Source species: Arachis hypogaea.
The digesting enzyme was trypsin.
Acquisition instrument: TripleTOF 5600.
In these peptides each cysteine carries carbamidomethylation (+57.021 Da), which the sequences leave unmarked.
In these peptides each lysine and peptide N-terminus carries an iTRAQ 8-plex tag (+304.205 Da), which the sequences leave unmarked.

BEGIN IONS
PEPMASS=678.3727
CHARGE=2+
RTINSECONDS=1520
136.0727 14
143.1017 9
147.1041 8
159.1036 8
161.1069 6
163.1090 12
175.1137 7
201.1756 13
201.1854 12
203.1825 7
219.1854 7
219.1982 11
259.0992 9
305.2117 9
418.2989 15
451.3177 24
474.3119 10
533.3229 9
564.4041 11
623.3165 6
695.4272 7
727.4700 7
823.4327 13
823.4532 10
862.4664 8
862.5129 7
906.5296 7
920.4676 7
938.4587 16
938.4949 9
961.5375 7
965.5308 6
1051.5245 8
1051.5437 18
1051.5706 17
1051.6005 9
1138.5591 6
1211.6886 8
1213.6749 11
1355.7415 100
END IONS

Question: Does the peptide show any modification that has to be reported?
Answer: Negative.

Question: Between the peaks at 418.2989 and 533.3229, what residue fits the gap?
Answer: The residue mass of aspartate (D) is 115.0269, which matches the gap of 115.0240.

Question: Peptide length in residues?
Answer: It contains 9 residues.

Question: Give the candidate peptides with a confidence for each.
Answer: {"IDSLEVYGR": "99%"}

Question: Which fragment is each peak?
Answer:
parent	1355.74
y_8	938.46
b_1	418.30
y_7	823.43
b_2	533.32
intact tag	305.21
b_6	961.54
y_5	623.32

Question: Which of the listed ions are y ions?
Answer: y5, y7 and y8.